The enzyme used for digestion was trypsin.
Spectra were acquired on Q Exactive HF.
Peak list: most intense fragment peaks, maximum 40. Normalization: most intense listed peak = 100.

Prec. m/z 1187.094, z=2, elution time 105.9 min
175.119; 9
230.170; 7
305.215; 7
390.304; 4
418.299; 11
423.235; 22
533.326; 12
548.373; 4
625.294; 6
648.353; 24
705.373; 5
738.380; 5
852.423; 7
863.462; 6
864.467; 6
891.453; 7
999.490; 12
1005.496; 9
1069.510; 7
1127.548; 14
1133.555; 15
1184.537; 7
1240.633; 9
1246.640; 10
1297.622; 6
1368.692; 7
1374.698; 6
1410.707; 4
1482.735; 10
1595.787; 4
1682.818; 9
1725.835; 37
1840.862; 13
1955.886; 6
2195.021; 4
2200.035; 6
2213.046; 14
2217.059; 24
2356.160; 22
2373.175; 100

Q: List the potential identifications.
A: [TMTpro]-LDDGWNQIQFNLSDFTR - 99%

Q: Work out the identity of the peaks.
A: 175.119 is y1 | 305.215 is whole tag | 390.304 is a1 | 418.299 is b1 | 423.235 is y3 | 533.326 is b2 | 625.294 is y5 | 648.353 is b3 | 705.373 is b4 | 738.380 is y6 | 852.423 is y7 | 863.462 is a5 | 864.467 is a5 isotope | 891.453 is b5 | 999.490 is y8 | 1005.496 is b6 | 1127.548 is y9 | 1133.555 is b7 | 1240.633 is y10 | 1246.640 is b8 | 1368.692 is y11 | 1374.698 is b9 | 1482.735 is y12 | 1725.835 is y14 | 1840.862 is y15 | 1955.886 is y16 | 2373.175 is p

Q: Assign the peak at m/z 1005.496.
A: The ion observed at m/z 1005.496 is b6. It represents the first 6 residues (LDDGWN), charge 1+.

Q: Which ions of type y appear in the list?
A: y1, y3, y5, y6, y7, y8, y9, y10, y11, y12, y14, y15 and y16.

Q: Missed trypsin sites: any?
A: It has none.